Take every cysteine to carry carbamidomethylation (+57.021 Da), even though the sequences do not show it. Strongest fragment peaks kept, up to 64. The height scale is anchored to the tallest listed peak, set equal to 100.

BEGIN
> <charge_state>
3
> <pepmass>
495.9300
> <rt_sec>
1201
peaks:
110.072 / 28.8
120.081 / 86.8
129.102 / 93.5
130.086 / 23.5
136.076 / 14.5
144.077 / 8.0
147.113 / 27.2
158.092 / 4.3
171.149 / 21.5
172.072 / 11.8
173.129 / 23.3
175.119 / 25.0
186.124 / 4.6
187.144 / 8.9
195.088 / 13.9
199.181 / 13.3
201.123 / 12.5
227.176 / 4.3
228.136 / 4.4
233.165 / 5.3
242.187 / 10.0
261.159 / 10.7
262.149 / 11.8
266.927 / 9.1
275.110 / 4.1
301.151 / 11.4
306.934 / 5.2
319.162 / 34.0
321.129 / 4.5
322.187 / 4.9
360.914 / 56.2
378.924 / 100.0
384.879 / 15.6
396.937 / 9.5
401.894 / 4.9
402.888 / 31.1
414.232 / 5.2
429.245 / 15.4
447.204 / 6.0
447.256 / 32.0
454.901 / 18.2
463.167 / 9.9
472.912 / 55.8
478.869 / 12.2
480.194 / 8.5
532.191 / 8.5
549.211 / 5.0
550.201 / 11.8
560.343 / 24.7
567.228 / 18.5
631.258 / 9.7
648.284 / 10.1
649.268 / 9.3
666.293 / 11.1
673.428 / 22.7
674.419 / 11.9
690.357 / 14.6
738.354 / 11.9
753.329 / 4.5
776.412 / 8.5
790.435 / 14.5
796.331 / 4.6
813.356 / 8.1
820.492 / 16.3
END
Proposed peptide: [+43.0058]-QGHNSVFLIKGDK
Reliability: 0.99
Formula: C65H104N20O20 | Theoretical neutral mass: 1484.7736 Da | Intensity explained: 47% | Bond coverage: 9 of 12 | Source protein: Hemopexin (HPX, P02790) | Taxon: Homo sapiens
Marked peaks: imm H 110.07, imm F 120.08, y1-18 129.10, y1-17 130.09, a1 144.08, y1 147.11, b1 172.07, b5-18^2 275.11, y3-18 301.15, y3 319.16, int. IKGD 414.23, y4-18 429.25, y4 447.26, b4-17 463.17, b4 480.19, b5-18 549.21, b5-17 550.20, y5 560.34, b5 567.23, b6-18 648.28, b6-17 649.27, b6 666.29, y6 673.43, b7-17 796.33, b7 813.36, y7 820.49

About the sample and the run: The material is from Homo sapiens. Enzymatic digestion was performed using trypsin. Fragmented using HCD.